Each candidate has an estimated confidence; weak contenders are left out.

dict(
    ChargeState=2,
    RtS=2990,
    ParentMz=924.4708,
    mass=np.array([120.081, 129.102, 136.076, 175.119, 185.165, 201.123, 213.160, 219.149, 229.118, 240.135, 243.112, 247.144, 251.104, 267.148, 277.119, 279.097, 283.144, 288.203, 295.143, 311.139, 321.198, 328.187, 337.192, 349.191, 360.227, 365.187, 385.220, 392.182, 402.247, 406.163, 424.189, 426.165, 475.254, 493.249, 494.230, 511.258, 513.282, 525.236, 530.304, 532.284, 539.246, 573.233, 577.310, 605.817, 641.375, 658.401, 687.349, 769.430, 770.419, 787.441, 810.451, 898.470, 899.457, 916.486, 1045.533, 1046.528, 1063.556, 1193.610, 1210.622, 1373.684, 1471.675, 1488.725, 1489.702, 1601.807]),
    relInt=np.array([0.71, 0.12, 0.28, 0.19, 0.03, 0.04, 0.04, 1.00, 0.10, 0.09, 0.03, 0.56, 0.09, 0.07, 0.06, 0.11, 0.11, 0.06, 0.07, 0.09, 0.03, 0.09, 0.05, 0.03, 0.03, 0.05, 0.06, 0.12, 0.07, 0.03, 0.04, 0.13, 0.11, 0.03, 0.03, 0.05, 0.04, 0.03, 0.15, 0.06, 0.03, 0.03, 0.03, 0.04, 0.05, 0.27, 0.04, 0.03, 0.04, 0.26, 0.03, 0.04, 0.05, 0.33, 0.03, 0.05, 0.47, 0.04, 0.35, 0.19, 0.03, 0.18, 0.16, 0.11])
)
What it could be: {"FVLDYFFEEKQNLR": "near certain"}
Mods: none
Molecular formula: C88H126N20O24
Calculated monoisotopic mass: 1846.9254 Da
Mass error: +0.9 ppm
Intensity explained: 90%
Cleavages seen: 12 of 13
Measured neutral mass: 1846.927 Da
Residues whose order the peaks leave open: F1-V2
Fragment assignments: 175.119 = y1 | 288.203 = y2 | 402.247 = y3 | 530.304 = y4 | 658.401 = y5 | 787.441 = y6 | 916.486 = y7 | 1063.556 = y8 | 532.284 = y8++ | 1210.622 = y9 | 605.817 = y9++ | 1373.684 = y10 | 687.349 = y10++ | 1488.725 = y11 | 1601.807 = y12 | 247.144 = b2 | 360.227 = b3 | 475.254 = b4 | 385.220 = y3-NH3 | 513.282 = y4-NH3 | 641.375 = y5-NH3 | 769.430 = y6-H2O | 770.419 = y6-NH3 | 898.470 = y7-H2O | 899.457 = y7-NH3 | 1045.533 = y8-H2O | 1046.528 = y8-NH3 | 1193.610 = y9-NH3 | 1471.675 = y11-NH3 | 219.149 = a2 | 185.165 = VL-CO internal | 201.123 = LD-CO internal | 213.160 = VL internal | 229.118 = LD internal | 251.104 = DY-CO internal | 267.148 = FF-CO internal | 277.119 = FE internal | 279.097 = DY internal | 283.144 = YF-CO internal | 295.143 = FF internal | 311.139 = YF internal | 328.187 = VLD internal | 392.182 = LDY internal | 406.163 = FEE internal | 424.189 = FFE internal | 426.165 = DYF internal | 573.233 = DYFF internal | 120.081 = immonium F | 136.076 = immonium Y

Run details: Sample conditions: run type: standard. The experiment used HCD for fragmentation. No biological sample was used; the peptides were synthesised.